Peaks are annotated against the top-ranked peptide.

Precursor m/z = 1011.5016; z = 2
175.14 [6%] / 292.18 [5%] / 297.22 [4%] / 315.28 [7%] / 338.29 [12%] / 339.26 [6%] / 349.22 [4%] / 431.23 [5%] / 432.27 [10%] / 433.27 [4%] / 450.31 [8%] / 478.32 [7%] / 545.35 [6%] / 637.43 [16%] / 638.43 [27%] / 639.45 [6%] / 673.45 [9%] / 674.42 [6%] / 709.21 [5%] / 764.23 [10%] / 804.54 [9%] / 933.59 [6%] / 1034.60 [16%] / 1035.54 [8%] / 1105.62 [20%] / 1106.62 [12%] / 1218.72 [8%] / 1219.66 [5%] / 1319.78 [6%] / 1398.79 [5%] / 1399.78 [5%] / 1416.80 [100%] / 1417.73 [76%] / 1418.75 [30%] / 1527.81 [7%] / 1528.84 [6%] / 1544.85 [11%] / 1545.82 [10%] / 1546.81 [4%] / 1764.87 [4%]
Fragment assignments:
y1 175.14
y3 432.27
y4 545.35
y6 673.45
y8 933.59
y9 1034.60
y10 1105.62
y12 1319.78
y13 1416.80
y13(2+) 709.21
y14 1544.85
y16 1764.87
b4 315.28
b5 478.32
y13-H2O 1398.79
y13-NH3 1399.78
y14-NH3 1527.81
y14-H2O(2+) 764.23
b4-H2O 297.22
a5 450.31
y7 or b8 804.54
y11 or b12 1218.72
y9 iso1 1035.54
y10 iso1 1106.62
y13 iso1 1417.73
y14-NH3 iso1 1528.84
y14 iso1 1545.82
Assignment: SAVGYQPTLATEMGALQER (prob. 0.99)
PTMs: none | Error: -0.1 ppm | Matched intensity: 75% | Bond coverage: 12 of 18 | Measured neutral mass: 2020.989 Da | Order not shown by the fragments: S1-V3, T8-L9, E12-M13, G14-A15, Q17-E18

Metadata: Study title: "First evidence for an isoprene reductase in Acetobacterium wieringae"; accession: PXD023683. The sample: organism: enrichment culture (Acetobacterium wieringae and Comamonas sp.); material: cells; medium: H2/bicarbonate minimal medium; treatment: no isoprene; time: 10 days. Digestion was done with trypsin. The instrument in this experiment was Orbitrap Fusion Lumos; ions were fragmented by HCD. Fragment masses are of low resolution, good to about 0.5 m/z.